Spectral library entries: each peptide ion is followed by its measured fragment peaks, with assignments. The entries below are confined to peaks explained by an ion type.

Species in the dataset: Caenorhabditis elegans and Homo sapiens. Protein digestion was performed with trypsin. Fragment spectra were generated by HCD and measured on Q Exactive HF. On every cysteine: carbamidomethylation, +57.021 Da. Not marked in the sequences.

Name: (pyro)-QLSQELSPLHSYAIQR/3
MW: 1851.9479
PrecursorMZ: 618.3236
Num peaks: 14
136.076 88 immonium Y
175.119 100 y_1
197.129 45 a_2
225.124 32 b_2
312.155 29 b_3
329.182 29 int(LSQ)
428.726 22 y_7-H2O++
437.731 84 y_7++
542.801 40 y_9++
569.257 28 b_5
586.321 42 y_10++
650.360 28 y_5
737.400 68 y_6
874.456 53 y_7
Estimated probability: 99%

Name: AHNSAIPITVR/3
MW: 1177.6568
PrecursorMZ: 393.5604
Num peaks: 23
86.097 100 immonium L/I
110.072 14 immonium H
158.093 5 y_1-NH3
173.129 20 int(TV-CO)
175.119 36 y_1
183.149 24 int(IP-CO)
197.128 7 int(IT-H2O)
201.124 10 int(TV)
209.104 26 b_2
211.144 8 int(IP)
215.139 6 int(IT)
293.189 20 y_5++
294.181 4 int(PIT-H2O)
312.192 4 int(PIT)
323.147 8 b_3
375.235 35 y_3
410.179 12 b_4
453.220 5 a_5
463.205 18 b_5-H2O
481.216 23 b_5
488.322 19 y_4
585.373 43 y_5
594.301 4 b_6
Estimated probability: 99%

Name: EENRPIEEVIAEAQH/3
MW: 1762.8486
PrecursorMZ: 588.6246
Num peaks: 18
156.077 100 y_1
231.097 15 a_2
241.082 20 b_2-H2O
259.092 17 b_2
266.124 15 y_2-H2O
267.109 32 y_2-NH3
355.170 29 y_3
484.216 26 y_4
511.224 29 b_4-H2O
555.253 75 y_5
668.338 35 y_6
721.362 18 b_6-H2O
850.402 23 b_7-H2O
868.413 18 b_7
969.457 14 a_8
979.448 31 b_8-H2O
997.453 55 b_8
1096.525 29 b_9
Estimated probability: 99%

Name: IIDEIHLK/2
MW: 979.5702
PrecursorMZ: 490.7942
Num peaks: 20
84.045 5 immonium E-H2O
84.081 11 immonium K-NH3
86.097 100 immonium L/I
102.056 4 immonium E
110.072 27 immonium H
129.103 13 y_1-H2O
130.087 8 y_1-NH3
147.113 13 y_1
199.181 32 a_2
223.156 3 int(IH-CO)
227.175 4 b_2
245.078 2 int(DE)
251.150 8 int(IH)
260.197 4 y_2
397.256 8 y_3
495.220 12 int(DEIH)
510.345 2 y_4
721.396 2 b_6
754.409 12 y_6
867.496 4 y_7
Estimated probability: 99%

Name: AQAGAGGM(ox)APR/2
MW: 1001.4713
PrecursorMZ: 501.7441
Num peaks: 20
70.066 35 immonium P
84.045 13 immonium Q-NH3
101.072 21 immonium Q
112.087 15 immonium R-NH3
158.093 15 y_1-NH3
172.108 13 a_2
175.119 100 y_1
183.077 54 b_2-NH3
200.103 89 b_2
271.141 12 b_3
272.172 14 y_2
311.134 10 b_4-NH3
343.209 9 y_3
540.289 17 y_6-CH4SO
604.292 19 y_6
611.323 11 y_7-CH4SO
668.351 29 y_8-CH4SO
732.348 25 y_8
739.388 60 y_9-CH4SO
803.384 31 y_9
Estimated probability: 99%